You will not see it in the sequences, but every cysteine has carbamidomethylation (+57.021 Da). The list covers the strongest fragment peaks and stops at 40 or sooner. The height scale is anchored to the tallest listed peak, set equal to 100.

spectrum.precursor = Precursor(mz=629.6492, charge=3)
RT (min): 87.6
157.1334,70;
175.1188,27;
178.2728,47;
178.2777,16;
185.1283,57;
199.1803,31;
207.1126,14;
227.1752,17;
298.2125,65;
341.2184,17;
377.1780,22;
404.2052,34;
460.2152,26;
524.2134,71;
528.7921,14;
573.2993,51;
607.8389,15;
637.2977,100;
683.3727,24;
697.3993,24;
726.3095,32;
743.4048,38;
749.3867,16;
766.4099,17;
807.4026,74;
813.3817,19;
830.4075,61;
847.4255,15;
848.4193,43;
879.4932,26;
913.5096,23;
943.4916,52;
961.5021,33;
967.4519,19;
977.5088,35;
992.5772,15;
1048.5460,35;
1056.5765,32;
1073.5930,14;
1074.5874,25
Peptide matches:
* FSAQEYLAGLK[Acetyl]IM[Oxidation]SDR	0.90
Elemental formula: C83H131N21O27S | Calculated mass: 1885.9244 Da | Precursor error: +0.7 ppm | Share of listed intensity explained: 45% | Organism: Saccharomyces cerevisiae | Neutral mass: 1885.926 Da | Order taken from the database: F1-Y6, S14-D15
Assignments: 175.1188 is y1, 207.1126 is a2, 341.2184 is internal GLK[Acetyl], 377.1780 is y3, 404.2052 is y6++, 460.2152 is y4-CH4SO, 524.2134 is y4, 573.2993 is y5-CH4SO, 637.2977 is y5, 726.3095 is b6, 743.4048 is y6-CH4SO, 807.4026 is y6, 913.5096 is y8-CH4SO, 967.4519 is b9, 977.5088 is y8, 1048.5460 is y9

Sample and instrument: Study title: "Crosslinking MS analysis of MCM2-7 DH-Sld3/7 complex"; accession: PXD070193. Organism of origin: Saccharomyces cerevisiae. Sample details: run type: fraction series; material: purified MCM2-7 double hexamer-Sld3/Sld7 protein complex; treatment: BS3 crosslinking; dose: 5 mM BS3; extract: tryptic peptides, size exclusion enriched crosslinked peptides; fraction: SEC fraction 9. Proteins were proteolysed with trypsin. These spectra were measured on Orbitrap Fusion Lumos.